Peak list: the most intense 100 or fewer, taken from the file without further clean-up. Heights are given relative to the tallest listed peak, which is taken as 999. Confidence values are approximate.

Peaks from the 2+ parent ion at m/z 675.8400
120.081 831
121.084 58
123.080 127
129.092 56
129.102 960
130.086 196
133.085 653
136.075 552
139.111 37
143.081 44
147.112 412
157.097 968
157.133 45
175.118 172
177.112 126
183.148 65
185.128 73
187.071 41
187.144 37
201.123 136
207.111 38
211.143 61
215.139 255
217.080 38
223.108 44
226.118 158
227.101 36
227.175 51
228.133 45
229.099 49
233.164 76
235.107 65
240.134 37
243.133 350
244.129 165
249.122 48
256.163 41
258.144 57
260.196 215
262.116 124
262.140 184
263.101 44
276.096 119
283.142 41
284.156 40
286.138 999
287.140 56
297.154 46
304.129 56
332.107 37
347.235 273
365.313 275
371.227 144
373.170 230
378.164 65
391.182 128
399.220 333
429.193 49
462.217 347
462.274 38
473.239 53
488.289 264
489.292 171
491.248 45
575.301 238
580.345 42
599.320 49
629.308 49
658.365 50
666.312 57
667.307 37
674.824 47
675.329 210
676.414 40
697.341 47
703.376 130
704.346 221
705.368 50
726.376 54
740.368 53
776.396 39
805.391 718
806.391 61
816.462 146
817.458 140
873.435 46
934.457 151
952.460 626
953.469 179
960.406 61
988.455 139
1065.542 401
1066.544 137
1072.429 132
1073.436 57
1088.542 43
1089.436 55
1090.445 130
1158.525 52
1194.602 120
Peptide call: [+43.0058]-LELFTELAEDK [very strong]
Monoisotopic mass: 1349.6715 Da | Matched intensity: 59% | Bonds covered: 10 of 10 | Protein match: Heat shock protein HSP 90-alpha (HSP90AA1, P07900) | Residues: 421-431 | Observed mass: 1349.665 Da | Order not shown by the fragments: none
Interpreted peaks:
120.081,imm. F
121.084,imm. F M+1
129.102,a1
130.086,y1-NH3
147.112,y1
157.097,b1
157.133,int. LA-CO
185.128,int. LA
215.139,int. EL-CO
243.133,int. EL
244.129,y2-H2O
249.122,int. FT
258.144,a2
262.140,y2
286.138,b2
287.140,b2 M+1
371.227,a3
373.170,y3-H2O
378.164,int. FTE
391.182,y3
399.220,b3
429.193,int. LAED
462.217,y4
491.248,int. ELFT
575.301,y5
704.346,y6
805.391,y7
806.391,y7 M+1
934.457,y8-H2O
952.460,y8
953.469,y8 M+1
1065.542,y9
1066.544,y9 M+1

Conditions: The sample derives from Homo sapiens. The sample: run type: fraction series; strain: HEK293; material: cells; dose: 1 mg peptide; fraction: 01. Note that fragmentation was by HCD.